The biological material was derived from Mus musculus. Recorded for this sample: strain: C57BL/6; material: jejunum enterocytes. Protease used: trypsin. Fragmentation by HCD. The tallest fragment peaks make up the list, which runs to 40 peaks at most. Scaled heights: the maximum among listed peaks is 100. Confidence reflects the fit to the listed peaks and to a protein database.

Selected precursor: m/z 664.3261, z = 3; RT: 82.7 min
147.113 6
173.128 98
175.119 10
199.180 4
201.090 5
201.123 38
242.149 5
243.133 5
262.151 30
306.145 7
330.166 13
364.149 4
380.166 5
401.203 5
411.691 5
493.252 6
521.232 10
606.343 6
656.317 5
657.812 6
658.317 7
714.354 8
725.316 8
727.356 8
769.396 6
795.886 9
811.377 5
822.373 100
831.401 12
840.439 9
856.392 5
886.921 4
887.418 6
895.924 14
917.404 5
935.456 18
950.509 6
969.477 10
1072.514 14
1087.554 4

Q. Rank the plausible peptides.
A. SLEAYLNQHLPGFGSDSR
Conf.: 0.99
Runners-up: none

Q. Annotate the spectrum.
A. a2 173.128; y1 175.119; b2 201.123; LE internal 243.133; y2 262.151; b3 330.166; EAY internal 364.149; NQH internal 380.166; b4 401.203; y8^2+ 411.691; LNQH internal 493.252; y5 521.232; y12^2+ 657.812; p-18^3+ 658.317; y13^2+ 714.354; y7 725.316; b13-17^2+ 727.356; y14^2+ 795.886; y8 822.373; y15^2+ 831.401; y16-18^2+ 886.921; y16-17^2+ 887.418; y16^2+ 895.924; y9 935.456; y10 1072.514

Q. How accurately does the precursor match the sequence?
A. The mass error is +1.0 ppm, as the calculated m/z is 664.3254.